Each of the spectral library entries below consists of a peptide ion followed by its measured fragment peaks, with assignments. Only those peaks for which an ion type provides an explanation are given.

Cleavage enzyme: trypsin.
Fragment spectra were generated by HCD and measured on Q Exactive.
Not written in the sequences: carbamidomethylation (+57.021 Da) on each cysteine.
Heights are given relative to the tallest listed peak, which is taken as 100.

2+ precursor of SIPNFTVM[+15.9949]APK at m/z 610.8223
86.097 100 L/I immonium
87.056 9 N immonium
120.081 47 F immonium
129.102 29 y1-H2O
130.087 11 y1-NH3
147.113 21 y1
173.129 63 a2
201.124 20 b2
244.166 15 y2
359.170 11 internal PNF
462.238 10 y4
478.763 14 y9-CH4SO^2+
501.758 7 y9-H2O^2+
502.252 20 y9-NH3^2+
510.763 91 y9^2+
561.309 10 y5
662.355 19 y6
745.427 8 y7-CH4SO
809.423 26 y7
923.466 19 y8
1002.513 10 y9-H2O
1020.521 17 y9
Reliability: near certain

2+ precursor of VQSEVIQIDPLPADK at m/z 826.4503
129.102 20 y1-H2O
147.113 13 y1
211.108 22 b2-NH3
228.134 73 b2
315.167 15 b3
316.149 25 y3-NH3
426.198 17 b4-H2O
427.181 13 b4-NH3
430.230 100 y4
444.209 27 b4
543.277 19 b5
640.367 78 y6
755.394 39 y7
868.478 25 y8
979.513 21 y9-NH3
996.540 33 y9
1109.623 49 y10
1208.694 20 y11
1424.766 51 y13
Reliability: near certain